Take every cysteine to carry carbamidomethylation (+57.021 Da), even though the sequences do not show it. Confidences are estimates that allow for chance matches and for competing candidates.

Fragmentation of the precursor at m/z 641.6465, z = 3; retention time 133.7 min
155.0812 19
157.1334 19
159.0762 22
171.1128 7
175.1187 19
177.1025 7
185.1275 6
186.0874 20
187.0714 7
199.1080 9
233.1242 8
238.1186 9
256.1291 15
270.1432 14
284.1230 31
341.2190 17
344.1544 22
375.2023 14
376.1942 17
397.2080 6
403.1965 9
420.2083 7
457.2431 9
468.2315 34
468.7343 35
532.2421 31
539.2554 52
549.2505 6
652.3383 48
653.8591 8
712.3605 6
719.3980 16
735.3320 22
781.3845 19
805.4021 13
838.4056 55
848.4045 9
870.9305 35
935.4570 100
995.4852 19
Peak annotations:
175.1187: y1
376.1942: y3
539.2554: y4
652.3383: y5
781.3845: y6
838.4056: y7
935.4570: y8
468.2315: y8++
159.0762: b2
344.1544: b4
457.2431: b5
712.3605: b8
155.0812: int(PG)
171.1128: int(PT-CO)
186.0874: int(GQ)
187.0714: int(GE)
199.1080: int(PT)
238.1186: int(PTG-H2O)
256.1291: int(PTG)
284.1230: int(EPG)
397.2080: int(PGEL)
403.1965: int(PTGF)
532.2421: int(PTGFE)
468.7343: y8++ M+1
Possible peptides:
* SAGQLPTGFEPGELYNSR, 99%
Modifications: none
Molecular formula: C84H127N23O29
Calculated mass: 1921.9170 Da
Explained intensity: 73%
Protein: Beta-ketoacyl-[acyl-carrier-protein] synthase FabY (fabY, Q9HU15)
Precursor neutral mass: 1921.918 Da
Order not shown by the fragments: S1-A2, G3-Q4, P6-G8, F9-E10, N16-S17

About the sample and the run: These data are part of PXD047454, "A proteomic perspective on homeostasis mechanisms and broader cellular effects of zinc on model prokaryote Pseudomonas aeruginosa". The sample was prepared from Pseudomonas aeruginosa PAO1. For digestion, trypsin was used. Recorded on Q Exactive.